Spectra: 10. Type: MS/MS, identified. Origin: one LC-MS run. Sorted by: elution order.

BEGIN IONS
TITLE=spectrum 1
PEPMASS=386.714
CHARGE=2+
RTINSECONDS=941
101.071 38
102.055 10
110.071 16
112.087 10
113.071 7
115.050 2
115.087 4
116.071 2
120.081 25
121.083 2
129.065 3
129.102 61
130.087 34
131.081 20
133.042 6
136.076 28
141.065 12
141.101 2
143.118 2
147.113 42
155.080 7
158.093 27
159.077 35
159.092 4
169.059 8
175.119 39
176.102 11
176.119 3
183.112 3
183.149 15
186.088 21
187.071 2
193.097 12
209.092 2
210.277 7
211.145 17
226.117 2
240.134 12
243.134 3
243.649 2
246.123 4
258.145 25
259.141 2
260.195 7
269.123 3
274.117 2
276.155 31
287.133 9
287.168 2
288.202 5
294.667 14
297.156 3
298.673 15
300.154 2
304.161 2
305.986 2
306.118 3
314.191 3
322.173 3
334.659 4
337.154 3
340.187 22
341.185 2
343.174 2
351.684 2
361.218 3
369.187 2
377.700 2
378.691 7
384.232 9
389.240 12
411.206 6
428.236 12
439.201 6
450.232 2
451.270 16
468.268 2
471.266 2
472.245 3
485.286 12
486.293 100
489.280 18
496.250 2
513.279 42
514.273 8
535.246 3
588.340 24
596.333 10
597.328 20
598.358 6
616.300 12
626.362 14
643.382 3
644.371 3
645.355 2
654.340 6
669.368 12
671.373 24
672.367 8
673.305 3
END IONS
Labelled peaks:
y1: 147.113
y2: 276.155
y3: 389.240
y4: 486.293
y4 2+: 243.649
y6: 671.373
b2: 159.077
b3: 287.133
y1-H2O: 129.102
y1-NH3: 130.087
y2-H2O: 258.145
y5-NH3: 597.328
y5-H2O 2+: 298.673
y6-NH3: 654.340
b2-H2O: 141.065
b3-H2O: 269.123
a2: 131.081
a3: 259.141
internal PLE: 340.187
imm Q: 101.071
imm E: 102.055
Peptide call: TGQPLEK - very high
Modified residues: none
Protein: ATP-dependent Clp protease proteolytic subunit (clpP1, Q180F0)
Position in protein: 158-164
Measured neutral mass: 771.413 Da

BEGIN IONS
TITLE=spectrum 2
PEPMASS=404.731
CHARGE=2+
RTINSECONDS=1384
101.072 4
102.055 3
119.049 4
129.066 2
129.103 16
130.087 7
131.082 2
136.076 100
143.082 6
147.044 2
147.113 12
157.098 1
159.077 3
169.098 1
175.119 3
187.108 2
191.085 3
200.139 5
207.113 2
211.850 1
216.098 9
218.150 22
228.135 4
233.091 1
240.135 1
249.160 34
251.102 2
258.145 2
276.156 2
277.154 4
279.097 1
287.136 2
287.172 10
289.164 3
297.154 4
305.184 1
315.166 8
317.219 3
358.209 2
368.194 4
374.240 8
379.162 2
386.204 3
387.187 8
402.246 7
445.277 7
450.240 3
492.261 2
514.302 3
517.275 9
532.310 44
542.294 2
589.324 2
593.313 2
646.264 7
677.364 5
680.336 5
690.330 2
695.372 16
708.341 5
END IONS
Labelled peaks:
y1: 147.113
y2: 218.150
y3: 317.219
y4: 374.240
y5: 445.277
y6: 532.310
y7: 695.372
b2: 277.154
y1-H2O: 129.103
y1-NH3: 130.087
y2-H2O: 200.139
y6-H2O: 514.302
y6-NH3 2+: 258.145
y7-H2O: 677.364
a2: 249.160
internal AG-CO: 101.072
internal AG: 129.066
internal SA-CO: 131.082
internal GV: 157.098
internal SA: 159.077
internal SAG: 216.098
internal AGV: 228.135
internal YS-H2O: 233.091
internal YS: 251.102
internal SAGV: 315.166
internal YSAG: 379.162
imm Y: 136.076
Peptide call: LYSAGVAK - very high
Modified residues: none
Protein: Small ribosomal subunit protein uS3 (rpsC, Q18CG5)
Position in protein: 48-55
Measured neutral mass: 807.447 Da

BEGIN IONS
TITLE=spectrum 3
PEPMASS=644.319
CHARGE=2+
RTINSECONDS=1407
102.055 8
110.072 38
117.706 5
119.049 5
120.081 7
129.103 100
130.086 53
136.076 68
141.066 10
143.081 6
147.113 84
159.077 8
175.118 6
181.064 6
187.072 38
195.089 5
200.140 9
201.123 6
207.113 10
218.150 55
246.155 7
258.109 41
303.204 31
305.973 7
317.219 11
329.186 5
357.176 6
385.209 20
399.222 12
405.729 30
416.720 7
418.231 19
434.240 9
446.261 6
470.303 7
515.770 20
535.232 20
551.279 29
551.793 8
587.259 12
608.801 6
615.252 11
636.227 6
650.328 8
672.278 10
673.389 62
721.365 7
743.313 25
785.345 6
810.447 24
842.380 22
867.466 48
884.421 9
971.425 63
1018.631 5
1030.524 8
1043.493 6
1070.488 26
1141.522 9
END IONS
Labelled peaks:
y1: 147.113
y2: 218.150
y3: 317.219
y4: 446.261
y7: 673.389
y8: 810.447
y8 2+: 405.729
y9: 867.466
y9 2+: 434.240
y10: 1030.524
y10 2+: 515.770
y12 2+: 608.801
b2: 187.072
b3: 258.109
b6: 615.252
b7: 672.278
b8: 743.313
b9: 842.380
b10: 971.425
b11: 1070.488
b12: 1141.522
y1-H2O: 129.103
y1-NH3: 130.086
y2-H2O: 200.140
y2-NH3: 201.123
a2: 159.077
a6: 587.259
internal GH: 195.089
internal GAVE: 357.176
internal AVEV: 399.222
imm E: 102.055
imm H: 110.072
imm Y: 136.076
Peptide call: ADAYGHGAVEVAK - very high
Modified residues: none
Protein: Alanine racemase (alr2, Q180W0)
Position in protein: 40-52
Measured neutral mass: 1286.623 Da

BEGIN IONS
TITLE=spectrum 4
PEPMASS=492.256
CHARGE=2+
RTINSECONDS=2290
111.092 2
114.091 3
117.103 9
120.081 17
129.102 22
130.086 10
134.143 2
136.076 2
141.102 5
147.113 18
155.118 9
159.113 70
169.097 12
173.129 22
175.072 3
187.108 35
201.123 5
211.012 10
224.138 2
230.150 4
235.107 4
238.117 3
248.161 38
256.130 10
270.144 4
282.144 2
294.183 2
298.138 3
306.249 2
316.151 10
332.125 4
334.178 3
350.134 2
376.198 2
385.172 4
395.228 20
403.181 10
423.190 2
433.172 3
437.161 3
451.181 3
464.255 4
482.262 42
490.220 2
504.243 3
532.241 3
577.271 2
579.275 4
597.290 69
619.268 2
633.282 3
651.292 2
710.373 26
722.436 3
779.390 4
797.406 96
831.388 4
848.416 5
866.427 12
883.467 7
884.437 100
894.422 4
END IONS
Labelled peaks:
y1: 147.113
y2: 248.161
y3: 395.228
y4: 482.262
y5: 597.290
y6: 710.373
y7: 797.406
y8: 884.437
b2: 187.108
y1-H2O: 129.102
y1-NH3: 130.086
y2-H2O: 230.150
y4-H2O: 464.255
y5-H2O: 579.275
y7-H2O: 779.390
y8-H2O: 866.427
b2-H2O: 169.097
b3-H2O: 256.130
a2: 159.113
internal SI-CO: 173.129
internal SS: 175.072
internal SI: 201.123
internal SF: 235.107
internal SID-H2O: 298.138
internal SID: 316.151
internal DSF-H2O: 332.125
internal DSF: 350.134
internal SSID: 403.181
internal DSFT: 451.181
imm F: 120.081
Peptide call: VSSIDSFTK - very high
Modified residues: none
Protein: Homoserine dehydrogenase (hom2, Q186D4)
Position in protein: 315-323
Measured neutral mass: 982.497 Da

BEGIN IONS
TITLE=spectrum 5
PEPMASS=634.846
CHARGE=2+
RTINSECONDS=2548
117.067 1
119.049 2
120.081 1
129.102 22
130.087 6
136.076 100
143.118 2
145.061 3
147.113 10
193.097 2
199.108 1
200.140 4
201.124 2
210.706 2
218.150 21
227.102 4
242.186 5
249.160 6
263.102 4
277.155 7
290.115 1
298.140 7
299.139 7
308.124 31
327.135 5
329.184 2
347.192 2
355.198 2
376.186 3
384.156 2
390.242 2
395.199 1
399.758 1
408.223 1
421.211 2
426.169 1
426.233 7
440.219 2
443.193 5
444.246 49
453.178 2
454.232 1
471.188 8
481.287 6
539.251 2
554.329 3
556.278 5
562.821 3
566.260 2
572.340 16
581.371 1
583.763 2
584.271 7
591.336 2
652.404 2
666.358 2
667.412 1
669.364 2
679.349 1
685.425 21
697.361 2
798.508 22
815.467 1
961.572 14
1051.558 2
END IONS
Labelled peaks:
y1: 147.113
y2: 218.150
y3: 347.192
y4: 444.246
y5: 572.340
y6: 685.425
y7: 798.508
y7 2+: 399.758
y8: 961.572
y8 2+: 481.287
y9 2+: 562.821
y10 2+: 591.336
b2: 145.061
b3: 308.124
b4: 471.188
b5: 584.271
b6: 697.361
y1-H2O: 129.102
y1-NH3: 130.087
y2-H2O: 200.140
y2-NH3: 201.124
y3-H2O: 329.184
y4-H2O: 426.233
y5-H2O: 554.329
y6-H2O: 667.412
b3-H2O: 290.115
b4-H2O: 453.178
b5-H2O: 566.260
b6-H2O: 679.349
a2: 117.067
a4: 443.193
a5: 556.278
a6: 669.364
internal PE-CO: 199.108
internal PE: 227.102
internal LK: 242.186
internal YL-CO: 249.160
internal YL: 277.155
internal PEA: 298.140
internal YY-CO: 299.139
internal YY: 327.135
internal KPE: 355.198
internal GYY: 384.156
internal YLL: 390.242
internal YYL: 440.219
imm Y: 136.076
Peptide call: SGYYLLKPEAK - very high
Modified residues: none
Protein: Hydroxymethylpyrimidine/phosphomethylpyrimidine kinase (thiD, Q186F5)
Position in protein: 114-124
Measured neutral mass: 1267.677 Da

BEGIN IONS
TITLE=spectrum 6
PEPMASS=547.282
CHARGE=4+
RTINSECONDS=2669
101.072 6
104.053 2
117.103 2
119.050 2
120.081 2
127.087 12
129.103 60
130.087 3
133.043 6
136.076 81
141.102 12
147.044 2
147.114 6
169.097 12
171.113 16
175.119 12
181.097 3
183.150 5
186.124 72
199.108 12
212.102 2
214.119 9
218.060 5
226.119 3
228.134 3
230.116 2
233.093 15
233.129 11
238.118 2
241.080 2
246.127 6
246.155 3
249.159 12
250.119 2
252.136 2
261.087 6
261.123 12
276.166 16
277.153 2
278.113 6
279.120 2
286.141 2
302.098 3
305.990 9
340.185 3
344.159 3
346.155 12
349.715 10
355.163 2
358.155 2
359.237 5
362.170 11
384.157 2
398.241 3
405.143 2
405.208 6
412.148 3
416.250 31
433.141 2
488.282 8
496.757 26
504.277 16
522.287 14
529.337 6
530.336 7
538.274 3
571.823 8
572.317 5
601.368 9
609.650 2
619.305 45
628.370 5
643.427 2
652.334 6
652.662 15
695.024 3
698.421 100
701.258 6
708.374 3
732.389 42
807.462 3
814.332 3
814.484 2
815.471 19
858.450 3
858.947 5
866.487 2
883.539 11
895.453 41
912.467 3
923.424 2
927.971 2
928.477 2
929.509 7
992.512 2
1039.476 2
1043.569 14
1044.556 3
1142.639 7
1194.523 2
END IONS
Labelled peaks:
y1: 175.119
y2: 246.155
y3: 359.237
y4: 488.282
y5: 601.368
y6: 698.421
y6 2+: 349.715
y8: 883.539
y9: 1043.569
y9 2+: 522.287
y10: 1142.639
y10 2+: 571.823
y11 2+: 628.370
y12 2+: 708.374
y15 2+: 858.450
b2: 214.119
a2: 186.124
internal EGD: 302.098
internal PLE: 340.185
internal C(+57.02)GK: 346.155
imm Q: 101.072
imm C(cam): 133.043
y15 2+ 13C: 858.947
Peptide call: NVQEGDKC(+57.02)IVC(+57.02)GKPLEIAR - very high
Modified residues: carbamidomethylation on C8 and carbamidomethylation on C11
Protein: Proline--tRNA ligase 1 (proS1, Q18CD2)
Position in protein: 384-402
Measured neutral mass: 2185.099 Da

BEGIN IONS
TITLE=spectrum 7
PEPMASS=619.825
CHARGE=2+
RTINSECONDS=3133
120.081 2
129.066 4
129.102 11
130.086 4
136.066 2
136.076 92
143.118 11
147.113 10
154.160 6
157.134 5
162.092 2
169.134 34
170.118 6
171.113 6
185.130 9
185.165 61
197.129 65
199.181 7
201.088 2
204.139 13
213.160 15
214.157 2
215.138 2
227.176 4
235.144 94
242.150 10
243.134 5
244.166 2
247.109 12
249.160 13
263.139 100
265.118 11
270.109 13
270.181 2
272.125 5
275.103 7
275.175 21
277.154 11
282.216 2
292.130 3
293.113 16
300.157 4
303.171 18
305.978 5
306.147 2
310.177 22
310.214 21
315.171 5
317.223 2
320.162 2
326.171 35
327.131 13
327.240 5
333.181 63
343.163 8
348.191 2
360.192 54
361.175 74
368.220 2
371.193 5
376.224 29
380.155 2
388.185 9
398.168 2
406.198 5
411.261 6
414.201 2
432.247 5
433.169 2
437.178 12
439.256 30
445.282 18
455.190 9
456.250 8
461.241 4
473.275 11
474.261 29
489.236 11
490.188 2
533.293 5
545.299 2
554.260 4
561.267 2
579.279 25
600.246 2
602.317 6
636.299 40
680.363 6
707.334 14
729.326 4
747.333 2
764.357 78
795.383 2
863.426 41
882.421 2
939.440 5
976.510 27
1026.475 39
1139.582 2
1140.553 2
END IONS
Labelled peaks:
y1: 147.113
y2: 310.177
y5: 579.279
y6: 636.299
y7: 707.334
y8: 764.357
y9: 863.426
y10: 976.510
y11: 1139.582
b2: 263.139
b3: 376.224
y1-H2O: 129.102
y1-NH3: 130.086
y5-H2O: 561.267
y8-NH3: 747.333
a2: 235.144
internal PGD: 270.109
internal LVG: 270.181
internal GPGD: 327.131
internal PGDY: 433.169
imm Y: 136.076
Peptide call: VYLVGAGPGDYK - very high
Modified residues: none
Protein: uroporphyrinogen-III C-methyltransferase (cobA + hemD, Q180R8)
Position in protein: 5-16
Measured neutral mass: 1237.635 Da
Further peaks fit a co-eluting peptide: VISGSDFTGLDK/2 at m/z 619.82, with b2 213.160, y4 432.247, y5 533.293, y6 680.363, y7 795.383, y8 882.421, y9 939.440, y10 1026.475

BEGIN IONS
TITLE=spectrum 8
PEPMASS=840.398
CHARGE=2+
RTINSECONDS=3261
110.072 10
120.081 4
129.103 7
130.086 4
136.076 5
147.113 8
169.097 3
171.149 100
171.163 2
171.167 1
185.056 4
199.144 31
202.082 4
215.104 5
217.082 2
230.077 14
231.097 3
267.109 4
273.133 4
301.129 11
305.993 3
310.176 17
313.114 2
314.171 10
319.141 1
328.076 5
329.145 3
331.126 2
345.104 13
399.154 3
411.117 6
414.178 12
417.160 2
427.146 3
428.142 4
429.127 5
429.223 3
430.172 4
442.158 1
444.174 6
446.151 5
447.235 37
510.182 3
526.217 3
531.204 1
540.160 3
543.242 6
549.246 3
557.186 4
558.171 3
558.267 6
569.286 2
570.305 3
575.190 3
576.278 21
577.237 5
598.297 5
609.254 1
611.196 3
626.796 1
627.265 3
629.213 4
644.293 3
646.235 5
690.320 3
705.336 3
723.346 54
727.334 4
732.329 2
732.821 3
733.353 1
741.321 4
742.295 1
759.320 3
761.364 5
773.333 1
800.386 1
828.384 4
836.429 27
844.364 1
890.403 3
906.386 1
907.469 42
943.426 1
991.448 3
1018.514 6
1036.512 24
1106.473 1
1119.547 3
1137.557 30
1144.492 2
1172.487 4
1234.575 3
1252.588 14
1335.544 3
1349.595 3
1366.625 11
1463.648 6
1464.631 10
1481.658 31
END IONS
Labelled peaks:
y1: 147.113
y2: 310.176
y3: 447.235
y4: 576.278
y5: 723.346
y6: 836.429
y7: 907.469
y8: 1036.512
y9: 1137.557
y9 2+: 569.286
y10: 1252.588
y10 2+: 626.796
y11: 1366.625
y12: 1481.658
b2: 199.144
b3: 314.171
b5: 543.242
b6: 644.293
b7: 773.333
b8: 844.364
y1-H2O: 129.103
y1-NH3: 130.086
y3-H2O: 429.223
y4-H2O: 558.267
y5-H2O: 705.336
y9-H2O: 1119.547
y10-H2O: 1234.575
y11-NH3: 1349.595
y12-H2O: 1463.648
y12-NH3: 1464.631
y12-H2O 2+: 732.329
y12-NH3 2+: 732.821
b5-NH3: 526.217
b6-NH3: 627.265
a2: 171.149
internal DN-CO: 202.082
internal VD: 215.104
internal DT: 217.082
internal DN: 230.077
internal TE: 231.097
internal EH: 267.109
internal HY-CO: 273.133
internal HY: 301.129
internal NDT-H2O: 313.114
internal VDN: 329.145
internal NDT: 331.126
internal DND: 345.104
internal FEH: 414.178
internal DTEA: 417.160
internal EHY: 430.172
internal VDND: 444.174
internal DNDT: 446.151
internal FEHY: 577.237
imm H: 110.072
imm F: 120.081
imm Y: 136.076
Peptide call: VVDNDTEAIFEHYK - very high
Modified residues: none
Protein: Alpha/beta hydrolase (CD630_21810, Q185W9)
Position in protein: 161-174
Measured neutral mass: 1678.781 Da

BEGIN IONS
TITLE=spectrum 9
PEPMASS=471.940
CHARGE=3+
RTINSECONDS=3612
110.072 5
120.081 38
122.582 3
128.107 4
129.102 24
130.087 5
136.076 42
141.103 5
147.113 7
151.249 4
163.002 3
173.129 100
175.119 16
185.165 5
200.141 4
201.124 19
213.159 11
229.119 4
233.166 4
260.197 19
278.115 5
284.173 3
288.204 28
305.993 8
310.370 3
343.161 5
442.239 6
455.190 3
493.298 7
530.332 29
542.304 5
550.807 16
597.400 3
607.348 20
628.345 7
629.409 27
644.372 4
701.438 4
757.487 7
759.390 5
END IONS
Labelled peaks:
y1: 175.119
y2: 288.204
y4: 530.332
y5: 629.409
y6: 757.487
y8 2+: 493.298
y9 2+: 550.807
y10 2+: 607.348
b2: 201.124
a2: 173.129
internal VL-CO: 185.165
internal VL: 213.159
internal ID: 229.119
internal IDN: 343.161
Peptide call: SLIDNNKVLELR - very high
Modified residues: none
Protein: Magnesium transporter MgtE (CD630_24360, Q182C2)
Position in protein: 20-31
Measured neutral mass: 1412.798 Da

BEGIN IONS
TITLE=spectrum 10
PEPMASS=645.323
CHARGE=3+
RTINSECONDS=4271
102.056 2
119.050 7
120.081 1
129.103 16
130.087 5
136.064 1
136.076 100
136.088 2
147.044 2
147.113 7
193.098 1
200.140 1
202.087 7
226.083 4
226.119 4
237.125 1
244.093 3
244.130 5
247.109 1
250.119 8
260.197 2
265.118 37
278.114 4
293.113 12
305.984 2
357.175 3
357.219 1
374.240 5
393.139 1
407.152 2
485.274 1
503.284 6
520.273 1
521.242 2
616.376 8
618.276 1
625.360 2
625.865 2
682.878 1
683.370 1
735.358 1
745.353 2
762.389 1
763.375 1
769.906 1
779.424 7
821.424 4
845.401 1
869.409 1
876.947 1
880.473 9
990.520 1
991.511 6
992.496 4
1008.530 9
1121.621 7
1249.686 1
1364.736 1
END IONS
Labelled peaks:
y1: 147.113
y2: 260.197
y3: 374.240
y4: 503.284
y5: 616.376
y6: 779.424
y7: 880.473
y8: 1008.530
y9: 1121.621
y10 2+: 625.360
y11: 1364.736
y11 2+: 682.878
y13 2+: 821.424
b2: 293.113
b3: 407.152
y1-H2O: 129.103
y1-NH3: 130.087
y3-NH3: 357.219
y4-H2O: 485.274
y6-NH3: 762.389
y8-H2O: 990.520
y8-NH3: 991.511
y14-H2O 2+: 876.947
a2: 265.118
internal EN-H2O: 226.083
internal EN: 244.093
internal DK: 244.130
internal NY-CO: 250.119
internal NY: 278.114
internal LEN: 357.175
internal NYD: 393.139
internal YDKI: 520.273
imm E: 102.056
imm Y: 136.076
y10 2+ 13C: 625.865
Peptide call: YENYDKIQTYLENIK - very high
Modified residues: none
Protein: endopeptidase La (CD630_05640, Q189A7)
Position in protein: 229-243
Measured neutral mass: 1932.947 Da

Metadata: This one is from Clostridioides difficile 630. Experimental condition: strain: 630; material: spores; extract: total spore proteins, urea 8 M. The proteins had been digested by trypsin. Fragmentation by HCD; spectra measured on Q Exactive HF.